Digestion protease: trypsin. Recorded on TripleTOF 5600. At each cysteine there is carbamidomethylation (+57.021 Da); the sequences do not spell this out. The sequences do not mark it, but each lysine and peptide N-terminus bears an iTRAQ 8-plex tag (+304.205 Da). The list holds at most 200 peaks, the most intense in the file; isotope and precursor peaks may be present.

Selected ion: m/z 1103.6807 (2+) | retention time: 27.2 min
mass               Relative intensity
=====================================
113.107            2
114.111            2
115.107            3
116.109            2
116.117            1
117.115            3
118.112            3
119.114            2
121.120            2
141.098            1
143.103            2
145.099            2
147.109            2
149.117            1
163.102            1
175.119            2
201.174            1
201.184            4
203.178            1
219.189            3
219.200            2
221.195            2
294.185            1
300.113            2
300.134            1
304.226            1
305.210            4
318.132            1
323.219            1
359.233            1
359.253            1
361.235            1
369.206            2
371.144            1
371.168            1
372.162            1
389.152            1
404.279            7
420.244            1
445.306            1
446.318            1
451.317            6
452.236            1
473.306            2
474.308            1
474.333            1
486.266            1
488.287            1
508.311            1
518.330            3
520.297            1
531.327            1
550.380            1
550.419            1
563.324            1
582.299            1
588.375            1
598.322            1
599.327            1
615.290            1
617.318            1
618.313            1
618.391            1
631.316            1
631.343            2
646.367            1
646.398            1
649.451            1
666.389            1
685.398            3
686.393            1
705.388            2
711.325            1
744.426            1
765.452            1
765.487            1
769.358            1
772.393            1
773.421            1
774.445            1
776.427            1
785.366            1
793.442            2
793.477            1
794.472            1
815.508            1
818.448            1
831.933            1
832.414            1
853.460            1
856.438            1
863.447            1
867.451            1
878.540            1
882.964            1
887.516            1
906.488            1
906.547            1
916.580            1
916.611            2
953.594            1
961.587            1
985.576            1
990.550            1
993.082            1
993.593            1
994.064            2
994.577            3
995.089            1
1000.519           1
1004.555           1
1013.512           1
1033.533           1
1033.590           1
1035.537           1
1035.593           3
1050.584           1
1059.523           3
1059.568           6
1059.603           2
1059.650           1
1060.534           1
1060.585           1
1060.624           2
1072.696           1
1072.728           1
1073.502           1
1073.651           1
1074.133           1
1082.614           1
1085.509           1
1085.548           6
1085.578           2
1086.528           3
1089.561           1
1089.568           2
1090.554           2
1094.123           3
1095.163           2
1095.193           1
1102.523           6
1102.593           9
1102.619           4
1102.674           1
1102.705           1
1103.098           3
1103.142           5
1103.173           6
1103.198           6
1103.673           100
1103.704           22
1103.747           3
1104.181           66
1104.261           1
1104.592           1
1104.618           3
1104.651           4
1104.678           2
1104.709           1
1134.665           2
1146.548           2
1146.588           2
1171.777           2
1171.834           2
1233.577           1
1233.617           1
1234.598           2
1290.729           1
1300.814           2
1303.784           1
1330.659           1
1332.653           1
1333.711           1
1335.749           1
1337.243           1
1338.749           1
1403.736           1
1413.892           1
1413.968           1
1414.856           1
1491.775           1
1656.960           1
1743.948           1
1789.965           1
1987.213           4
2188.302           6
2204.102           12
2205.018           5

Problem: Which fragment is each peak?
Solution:
- reporter ion, 113.107
- reporter ion, 114.111
- reporter ion, 115.107
- reporter ion, 116.109
- reporter ion, 116.117
- reporter ion, 117.115
- reporter ion, 118.112
- reporter ion, 119.114
- reporter ion, 121.120
- whole tag, 305.210
- b1, 404.279
- y1, 451.317
- b2, 518.330
- y2, 550.380
- a3, 618.391
- y3, 649.451
- b9-H2O++, 685.398
- a4, 765.452
- b4-NH3, 776.427
- b4, 793.442
- b13++, 878.540
- b5, 906.547
- y6, 916.611
- b6, 1035.593
- y7, 1072.728
- precursor-NH3++, 1095.163
- precursor++, 1103.673
- precursor++ iso1, 1104.181
- b7, 1134.665
- y8, 1171.777
- b8, 1290.729
- y9, 1300.814
- y10, 1413.892
- b12, 1656.960

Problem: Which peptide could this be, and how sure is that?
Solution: {"VNQFIEVRPGIVVK": "99%"}

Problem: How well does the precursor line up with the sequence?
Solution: The calculated m/z is 1103.6802, so the error is +0.4 ppm.

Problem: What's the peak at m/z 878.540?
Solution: m/z 878.540 is assigned as b13++, that is, the first 13 residues (VNQFIEVRPGIVV), charge 2+.